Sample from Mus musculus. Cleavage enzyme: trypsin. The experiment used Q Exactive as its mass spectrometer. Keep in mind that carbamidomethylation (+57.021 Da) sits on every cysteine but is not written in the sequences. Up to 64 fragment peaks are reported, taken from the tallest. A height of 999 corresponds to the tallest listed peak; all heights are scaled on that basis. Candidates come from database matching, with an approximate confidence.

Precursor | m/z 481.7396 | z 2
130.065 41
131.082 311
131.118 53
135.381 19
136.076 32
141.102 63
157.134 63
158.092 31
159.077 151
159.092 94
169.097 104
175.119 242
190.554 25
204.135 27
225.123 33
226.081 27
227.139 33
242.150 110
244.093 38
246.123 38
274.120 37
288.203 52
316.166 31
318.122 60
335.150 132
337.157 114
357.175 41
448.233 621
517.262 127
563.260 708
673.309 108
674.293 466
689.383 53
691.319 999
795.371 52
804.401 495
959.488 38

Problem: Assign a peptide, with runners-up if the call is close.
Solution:
#1 SALQDLCR	high, 99%

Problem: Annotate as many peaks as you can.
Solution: y1 (175.119), y2 (335.150), y3 (448.233), y4 (563.260), y5 (691.319), y6 (804.401), b2 (159.077), y1-NH3 (158.092), y2-NH3 (318.122), y5-H2O (673.309), y5-NH3 (674.293), y5-H2O 2+ (337.157), a2 (131.082), int. LQ (242.150), int. QD (244.093), int. LC (274.120), int. LQD (357.175)

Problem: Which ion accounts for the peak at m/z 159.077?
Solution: The ion b2 accounts for m/z 159.077: the first 2 residues (SA), charge 1+.

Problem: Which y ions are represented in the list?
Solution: y1, y2, y3, y4, y5 and y6.